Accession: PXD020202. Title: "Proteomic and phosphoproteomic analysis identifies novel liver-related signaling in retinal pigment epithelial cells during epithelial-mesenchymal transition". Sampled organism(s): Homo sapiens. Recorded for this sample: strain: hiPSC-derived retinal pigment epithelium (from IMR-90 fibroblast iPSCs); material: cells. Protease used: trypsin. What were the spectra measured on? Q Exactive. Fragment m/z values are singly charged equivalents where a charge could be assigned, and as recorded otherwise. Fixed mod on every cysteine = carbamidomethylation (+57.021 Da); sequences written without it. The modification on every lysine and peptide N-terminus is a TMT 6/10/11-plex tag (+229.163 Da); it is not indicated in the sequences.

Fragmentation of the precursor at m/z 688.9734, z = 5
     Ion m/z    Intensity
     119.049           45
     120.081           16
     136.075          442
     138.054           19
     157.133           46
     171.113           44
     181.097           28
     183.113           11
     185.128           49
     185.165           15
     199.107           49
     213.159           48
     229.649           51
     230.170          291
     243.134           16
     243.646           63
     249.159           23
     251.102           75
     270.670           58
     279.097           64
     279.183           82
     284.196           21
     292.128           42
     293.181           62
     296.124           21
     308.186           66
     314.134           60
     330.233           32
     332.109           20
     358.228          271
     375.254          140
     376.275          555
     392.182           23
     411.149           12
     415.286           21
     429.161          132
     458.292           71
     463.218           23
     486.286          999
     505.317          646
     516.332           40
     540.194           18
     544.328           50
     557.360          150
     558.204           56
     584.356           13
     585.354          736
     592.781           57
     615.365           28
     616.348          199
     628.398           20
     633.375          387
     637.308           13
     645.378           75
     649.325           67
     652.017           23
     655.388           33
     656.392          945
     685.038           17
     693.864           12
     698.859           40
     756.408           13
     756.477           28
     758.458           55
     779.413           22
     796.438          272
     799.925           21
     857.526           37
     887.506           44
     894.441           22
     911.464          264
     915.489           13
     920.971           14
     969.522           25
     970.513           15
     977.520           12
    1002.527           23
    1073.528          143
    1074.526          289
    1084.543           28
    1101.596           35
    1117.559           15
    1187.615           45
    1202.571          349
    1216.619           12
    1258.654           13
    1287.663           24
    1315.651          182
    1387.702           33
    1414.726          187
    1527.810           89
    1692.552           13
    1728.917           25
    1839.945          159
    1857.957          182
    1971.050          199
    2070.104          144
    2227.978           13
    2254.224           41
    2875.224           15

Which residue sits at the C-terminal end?
Lysine (K).

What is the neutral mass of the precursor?
Neutral mass = 5 × (m/z − 1.00728) = 3439.831 Da.

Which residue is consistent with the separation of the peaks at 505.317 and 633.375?
The observed gap, 128.058, agrees with the residue mass of glutamine (Q), 128.059.

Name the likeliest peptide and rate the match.
QQVAPTDDETGKELVLALYDYQEK
Match confidence: very strong, 99%

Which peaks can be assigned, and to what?
376.275 y_1 | 505.317 y_2 | 633.375 y_3 | 796.438 y_4 | 911.464 y_5 | 1074.526 y_6 | 1187.615 y_7 | 1258.654 y_8 | 358.228 b_1 | 486.286 b_2 | 585.354 b_3 | 656.392 b_4 | 969.522 b_7 | 1084.543 b_8 | 1728.917 b_12 | 1857.957 b_13 | 1971.050 b_14 | 2070.104 b_15 | 2254.224 b_17 | 615.365 y_3-H2O | 616.348 y_3-NH3 | 308.186 y_3-H2O^2+ | 779.413 y_4-NH3 | 894.441 y_5-NH3 | 1839.945 b_13-H2O | 920.971 b_13-NH3^2+ | 330.233 a_1 | 458.292 a_2 | 557.360 a_3 | 628.398 a_4 | 157.133 internal LA-CO | 171.113 internal VA | 181.097 internal PT-H2O | 185.128 internal LA | 185.165 internal LV-CO | 199.107 internal PT | 213.159 internal LV | 243.134 internal EL | 251.102 internal YD-CO | 279.097 internal YD | 284.196 internal VLA | 292.128 internal YQ | 296.124 internal PTD-H2O | 314.134 internal PTD | 332.109 internal TDD | 392.182 internal LYD | 415.286 internal GK | 429.161 internal PTDD | 463.218 internal ALYD | 516.332 internal TGK | 544.328 internal GKE | 558.204 internal PTDDE | 645.378 internal ETGK | 136.075 immonium Y | 230.170 cleaved tag

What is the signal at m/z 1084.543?
m/z 1084.543 is assigned as b_8, that is, the first 8 residues (QQVAPTDD), charge 1+.